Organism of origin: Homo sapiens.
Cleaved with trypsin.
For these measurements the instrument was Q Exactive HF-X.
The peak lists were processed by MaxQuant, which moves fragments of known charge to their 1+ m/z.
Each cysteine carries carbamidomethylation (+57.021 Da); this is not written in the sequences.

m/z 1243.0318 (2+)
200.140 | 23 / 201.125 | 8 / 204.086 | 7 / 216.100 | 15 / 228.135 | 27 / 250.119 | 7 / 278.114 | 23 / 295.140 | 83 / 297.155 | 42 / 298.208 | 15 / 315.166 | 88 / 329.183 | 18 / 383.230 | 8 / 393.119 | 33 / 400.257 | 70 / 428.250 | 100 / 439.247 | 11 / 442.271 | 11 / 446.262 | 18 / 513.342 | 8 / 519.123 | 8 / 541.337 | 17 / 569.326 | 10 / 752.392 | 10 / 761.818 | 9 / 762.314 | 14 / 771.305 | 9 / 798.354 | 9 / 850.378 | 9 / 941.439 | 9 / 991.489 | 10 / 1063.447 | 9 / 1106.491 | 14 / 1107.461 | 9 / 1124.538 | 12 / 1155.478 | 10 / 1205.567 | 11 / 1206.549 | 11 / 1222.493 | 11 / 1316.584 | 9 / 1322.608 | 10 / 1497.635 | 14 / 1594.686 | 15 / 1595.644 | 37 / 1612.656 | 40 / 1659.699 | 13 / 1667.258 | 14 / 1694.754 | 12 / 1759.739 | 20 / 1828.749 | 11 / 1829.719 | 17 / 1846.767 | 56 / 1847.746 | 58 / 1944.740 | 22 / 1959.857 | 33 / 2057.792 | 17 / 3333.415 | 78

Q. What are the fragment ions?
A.
200.14  internal NI-CO
201.13  b2
216.10  internal TN
228.14  internal NI
297.16  b3-H2O
298.21  y2
315.17  b3
329.18  internal TNI
400.26  a4
428.25  b4
442.27  internal TNII
513.34  a5
541.34  b5
569.33  y5
752.39  y7-H3PO4
850.38  y7
1107.46  y9
1222.49  y10
1497.64  y13-H3PO4
1612.66  y14-H3PO4
1759.74  y15-H3PO4
1846.77  y16-H3PO4
1944.74  y16
1959.86  y17-H3PO4
2057.79  y17

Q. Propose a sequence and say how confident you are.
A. VTNIISFDDEEDEQNS(ph)GDVFK(+4) - 99%

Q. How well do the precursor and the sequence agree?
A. Calc. m/z 1243.0332, error -1.2 ppm.

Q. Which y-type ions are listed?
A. y2, y5, y7, y9, y10, y16 and y17.